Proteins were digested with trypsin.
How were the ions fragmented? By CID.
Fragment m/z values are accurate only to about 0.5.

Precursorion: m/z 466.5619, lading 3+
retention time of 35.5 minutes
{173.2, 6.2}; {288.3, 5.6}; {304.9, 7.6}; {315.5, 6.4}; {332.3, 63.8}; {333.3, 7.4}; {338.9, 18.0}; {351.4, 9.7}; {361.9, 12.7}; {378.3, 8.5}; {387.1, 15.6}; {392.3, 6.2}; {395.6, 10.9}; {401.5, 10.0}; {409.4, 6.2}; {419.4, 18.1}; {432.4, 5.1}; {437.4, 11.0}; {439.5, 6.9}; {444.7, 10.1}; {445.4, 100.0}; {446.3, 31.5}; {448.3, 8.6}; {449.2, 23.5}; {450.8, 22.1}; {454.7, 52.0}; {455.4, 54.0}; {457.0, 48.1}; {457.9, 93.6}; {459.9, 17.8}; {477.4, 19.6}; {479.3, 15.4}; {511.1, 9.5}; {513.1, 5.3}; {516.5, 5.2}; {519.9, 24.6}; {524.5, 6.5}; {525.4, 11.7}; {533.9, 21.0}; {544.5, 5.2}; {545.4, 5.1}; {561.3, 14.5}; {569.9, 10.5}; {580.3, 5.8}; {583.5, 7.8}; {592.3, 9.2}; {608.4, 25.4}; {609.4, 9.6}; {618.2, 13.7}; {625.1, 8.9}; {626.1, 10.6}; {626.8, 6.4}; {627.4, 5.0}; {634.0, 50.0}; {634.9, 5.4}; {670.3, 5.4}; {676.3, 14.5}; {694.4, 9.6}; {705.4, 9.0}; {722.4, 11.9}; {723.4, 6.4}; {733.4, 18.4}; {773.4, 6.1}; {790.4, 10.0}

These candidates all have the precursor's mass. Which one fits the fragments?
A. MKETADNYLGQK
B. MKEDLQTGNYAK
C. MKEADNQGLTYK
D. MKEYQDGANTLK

Chosen: A (MKETADNYLGQK). Number of matched b and y ions: 18 for A, 3 for B, 9 for C and 3 for D.

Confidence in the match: 99%
Labelled peaks: 332.3 y3 | 445.4 y4 | 608.4 y5 | 304.9 y5 2+ | 722.4 y6 | 361.9 y6 2+ | 419.4 y7 2+ | 454.7 y8 2+ | 569.9 y10 2+ | 634.0 y11 2+ | 561.3 b5 | 676.3 b6 | 338.9 b6 2+ | 790.4 b7 | 477.4 b8 2+ | 533.9 b9 2+ | 705.4 y6-NH3 | 773.4 b7-NH3 | 446.3 y4 isotope | 609.4 y5 isotope | 723.4 y6 isotope